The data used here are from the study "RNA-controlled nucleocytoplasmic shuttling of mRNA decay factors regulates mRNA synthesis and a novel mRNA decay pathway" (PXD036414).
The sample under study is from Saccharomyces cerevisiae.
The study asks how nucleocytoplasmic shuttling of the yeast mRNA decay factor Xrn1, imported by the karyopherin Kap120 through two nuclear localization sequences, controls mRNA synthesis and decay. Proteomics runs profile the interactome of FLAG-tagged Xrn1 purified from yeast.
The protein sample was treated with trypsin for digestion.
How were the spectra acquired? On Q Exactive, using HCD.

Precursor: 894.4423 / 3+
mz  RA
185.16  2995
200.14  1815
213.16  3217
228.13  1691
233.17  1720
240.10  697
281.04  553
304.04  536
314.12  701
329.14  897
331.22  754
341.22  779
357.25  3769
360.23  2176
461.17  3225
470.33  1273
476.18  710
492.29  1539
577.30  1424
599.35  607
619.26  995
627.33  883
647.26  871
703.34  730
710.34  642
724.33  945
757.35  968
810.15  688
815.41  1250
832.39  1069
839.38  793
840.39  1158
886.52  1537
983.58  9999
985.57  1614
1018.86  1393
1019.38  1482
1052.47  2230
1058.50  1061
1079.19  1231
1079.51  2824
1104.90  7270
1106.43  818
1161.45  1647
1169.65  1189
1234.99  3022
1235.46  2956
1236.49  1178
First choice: [Acetyl]-TNAM[Oxidation]KVEGYPSM[Oxidation]EWPTSLDIPLK (90%)
Elemental formula: C119H185N27O39S2; Error: +10.7 ppm; Intensity explained: 37%; Bonds covered: 10 of 22; From protein: RNA polymerase-associated protein CTR9 (CTR9, P89105); Protein positions: 2-24; Measured neutral mass: 2680.305 Da; Stretches of unproven order: T1-A3, K5-V6, G8-Y9, P10-E13, T16-D19, P21-K23
Annotation: 240.10 [b2-H2O] | 329.14 [b3] | 357.25 [y3] | 461.17 [int PSM[Oxidation]E] | 470.33 [y4] | 476.18 [b4] | 492.29 [y9(2+)] | 627.33 [int PTSLDI] | 703.34 [b6] | 815.41 [y14(2+)] | 832.39 [b7] | 886.52 [y8] | 983.58 [y9] | 1052.47 [b9] | 1169.65 [y10]